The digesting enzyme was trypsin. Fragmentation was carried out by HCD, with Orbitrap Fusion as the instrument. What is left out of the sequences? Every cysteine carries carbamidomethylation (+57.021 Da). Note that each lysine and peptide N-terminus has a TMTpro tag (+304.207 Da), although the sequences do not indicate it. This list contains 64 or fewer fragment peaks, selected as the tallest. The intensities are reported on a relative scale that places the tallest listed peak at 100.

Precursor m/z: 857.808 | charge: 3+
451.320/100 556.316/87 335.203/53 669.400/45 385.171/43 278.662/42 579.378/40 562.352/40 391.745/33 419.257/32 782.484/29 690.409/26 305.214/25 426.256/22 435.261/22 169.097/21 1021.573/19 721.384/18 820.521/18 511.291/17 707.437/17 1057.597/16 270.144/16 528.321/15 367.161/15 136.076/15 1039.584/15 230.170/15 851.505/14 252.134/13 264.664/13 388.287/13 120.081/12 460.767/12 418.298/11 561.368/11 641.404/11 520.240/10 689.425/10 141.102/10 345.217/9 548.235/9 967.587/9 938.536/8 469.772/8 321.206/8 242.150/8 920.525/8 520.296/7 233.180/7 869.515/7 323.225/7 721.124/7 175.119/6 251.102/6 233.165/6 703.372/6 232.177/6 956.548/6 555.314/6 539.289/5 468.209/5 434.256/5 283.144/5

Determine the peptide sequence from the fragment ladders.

For the precursor at m/z 857.808 in charge state 3+, the neutral mass is 2570.402 Da.

y series, read from the C-terminus, beginning at water plus a proton (19.018):
y1 451.320: +432.302 = K(+304.21)
y2 579.378: +128.058 = Q
y3 707.437: +128.059 = Q
y4 820.521: +113.084 = L/I
y5 967.587: +147.066 = F
Taking the last y ion from MH+ leaves 1603.82 = an open gap

b series, N-terminal end first, starting from the mass of a proton (1.007):
b1 419.257: +418.250 = N with the terminal +304.21
b2 556.316: +137.059 = H
b3 669.400: +113.084 = L/I
b4 782.484: +113.084 = L/I
b5 869.515: +87.031 = S
b6 956.548: +87.033 = S
b7 1057.597: +101.049 = T

From b 1057.597, y 967.587 and the neutral mass: 547.23 = an open gap

Reading, N- to C-terminus: NHLLSST[gap 547.23]FLQQK (unresolved stretches are given as masses). Mass does not tell L from I, so L stands for either.

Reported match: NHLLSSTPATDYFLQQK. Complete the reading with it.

547.23: PATDY, 547.228 by calculation
Peptide mass: 2570.399 Da (calculated).

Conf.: firm
Fragment annotation: 451.32 y1, 579.38 y2, 707.44 y3, 820.52 y4, 967.59 y5, 419.26 b1, 556.32 b2, 278.66 b2++, 669.40 b3, 335.20 b3++, 782.48 b4, 391.75 b4++, 869.52 b5, 435.26 b5++, 956.55 b6, 1057.60 b7, 721.38 b11++, 561.37 y2-H2O, 562.35 y2-NH3, 689.43 y3-H2O, 690.41 y3-NH3, 539.29 b2-NH3, 851.51 b5-H2O, 426.26 b5-H2O++, 938.54 b6-H2O, 469.77 b6-H2O++, 1039.58 b7-H2O, 520.30 b7-H2O++, 528.32 a2, 641.40 a3, 141.10 PA-CO internal, 169.10 PA internal, 242.15 LQ internal, 252.13 TPA-H2O internal, 270.14 TPA internal, 385.17 PATD internal, 548.24 PATDY internal, 120.08 imm F, 136.08 imm Y, 305.21 tag ion